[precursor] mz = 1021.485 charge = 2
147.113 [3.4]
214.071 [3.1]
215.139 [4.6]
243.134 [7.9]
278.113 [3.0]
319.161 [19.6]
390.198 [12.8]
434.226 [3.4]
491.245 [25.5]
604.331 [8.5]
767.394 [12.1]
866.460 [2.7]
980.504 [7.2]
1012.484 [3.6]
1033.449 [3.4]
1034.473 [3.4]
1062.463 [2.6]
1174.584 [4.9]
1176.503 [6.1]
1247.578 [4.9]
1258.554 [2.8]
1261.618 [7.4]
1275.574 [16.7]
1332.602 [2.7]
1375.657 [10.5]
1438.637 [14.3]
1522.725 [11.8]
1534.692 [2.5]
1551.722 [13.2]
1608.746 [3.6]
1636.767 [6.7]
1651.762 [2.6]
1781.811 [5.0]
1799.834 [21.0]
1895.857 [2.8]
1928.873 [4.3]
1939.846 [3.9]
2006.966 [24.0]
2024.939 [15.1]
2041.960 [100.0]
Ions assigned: {"y1": 147.113, "precursor-H2O++": 1012.484, "b14": 1781.811, "b15": 1895.857, "y15": 1928.873, "precursor": 2041.960}
Rank 1: IQFKDYAAWTQD[+57.0215]EQNK [unlikely, 20%] / IQFKDYAAWTQDE[+57.0215]QNK [unlikely, 15%]
Observed mass: 2040.955 Da

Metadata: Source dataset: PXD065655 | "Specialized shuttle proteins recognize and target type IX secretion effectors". Organism(s): Flavobacterium johnsoniae. Sample details: strain: CJ1827 (streptomycin-resistant derivative of ATCC 17061); material: cell lysate; medium: Casitone Yeast Extract (CYE); extract: anti-GFP co-immunoprecipitation after DSSO cross-linking. Proteins were cut into peptides with trypsin. Mass spectrometer used: Q Exactive Plus. The peak lists were processed by MaxQuant, which moves fragments of known charge to their 1+ m/z.